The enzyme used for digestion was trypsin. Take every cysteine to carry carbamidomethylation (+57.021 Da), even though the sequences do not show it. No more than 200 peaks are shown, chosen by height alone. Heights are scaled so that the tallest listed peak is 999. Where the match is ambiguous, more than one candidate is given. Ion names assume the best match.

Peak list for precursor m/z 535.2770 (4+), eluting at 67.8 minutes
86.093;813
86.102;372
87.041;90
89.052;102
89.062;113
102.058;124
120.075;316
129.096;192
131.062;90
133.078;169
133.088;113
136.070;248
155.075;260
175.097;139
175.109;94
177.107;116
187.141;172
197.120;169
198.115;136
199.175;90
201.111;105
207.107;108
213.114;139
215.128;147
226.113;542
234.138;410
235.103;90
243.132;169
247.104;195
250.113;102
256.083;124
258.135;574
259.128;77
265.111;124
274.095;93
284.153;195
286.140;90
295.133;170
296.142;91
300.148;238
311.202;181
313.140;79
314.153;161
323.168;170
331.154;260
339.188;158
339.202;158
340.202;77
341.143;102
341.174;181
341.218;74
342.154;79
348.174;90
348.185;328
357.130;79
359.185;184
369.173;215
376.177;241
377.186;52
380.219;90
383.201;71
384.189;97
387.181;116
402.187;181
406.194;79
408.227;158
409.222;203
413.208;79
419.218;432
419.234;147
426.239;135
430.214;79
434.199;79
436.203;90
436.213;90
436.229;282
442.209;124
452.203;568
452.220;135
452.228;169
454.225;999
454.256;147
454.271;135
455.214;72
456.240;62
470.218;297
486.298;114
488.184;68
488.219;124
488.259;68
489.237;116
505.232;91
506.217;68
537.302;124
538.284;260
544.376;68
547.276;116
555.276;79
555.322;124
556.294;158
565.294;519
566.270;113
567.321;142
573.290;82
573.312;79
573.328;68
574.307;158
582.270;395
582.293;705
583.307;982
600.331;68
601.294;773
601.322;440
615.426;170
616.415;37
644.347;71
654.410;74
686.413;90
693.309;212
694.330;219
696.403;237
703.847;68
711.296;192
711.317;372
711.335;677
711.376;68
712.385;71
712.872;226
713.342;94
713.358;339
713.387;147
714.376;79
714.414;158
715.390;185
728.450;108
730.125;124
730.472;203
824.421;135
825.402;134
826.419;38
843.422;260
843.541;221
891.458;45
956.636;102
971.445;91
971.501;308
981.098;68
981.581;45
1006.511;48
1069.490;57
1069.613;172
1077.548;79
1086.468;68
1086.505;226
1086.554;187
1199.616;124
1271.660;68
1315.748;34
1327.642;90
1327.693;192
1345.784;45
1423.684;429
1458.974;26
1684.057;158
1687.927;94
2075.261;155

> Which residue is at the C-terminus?
Residue: lysine (K).

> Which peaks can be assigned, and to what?
348.185,y3
419.218,y4
582.293,y5
711.335,y6
824.421,y7
971.501,y8
1086.505,y9
1199.616,y10
1327.642,y12
712.872,y13^2+
387.181,b4
601.322,b6
714.414,b7
201.111,y4-H2O^2+
693.309,y6-H2O
1069.490,y9-NH3
703.847,y13-H2O^2+
369.173,b4-H2O
470.218,b5-H2O
583.307,b6-H2O
696.403,b7-H2O
573.328,a6
686.413,a7
339.202,int(IPGA)
505.232,int(DFLE)
340.202,int(IPGA) isotope

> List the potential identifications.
{"EGSLTLIPGALDFLEYANSK": 0.99}

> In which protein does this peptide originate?
5'-nucleotidase, lipoprotein e(P4) family (RGC63_07010, A0A293V141, Helicobacter pylori), residues 106 to 125; number of other genes with the same peptide: 27.

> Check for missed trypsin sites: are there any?
The peptide contains none.

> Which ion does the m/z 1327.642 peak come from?
The signal at m/z 1327.642 corresponds to y12, namely the last 12 residues (GALDFLEYANSK), charge 1+.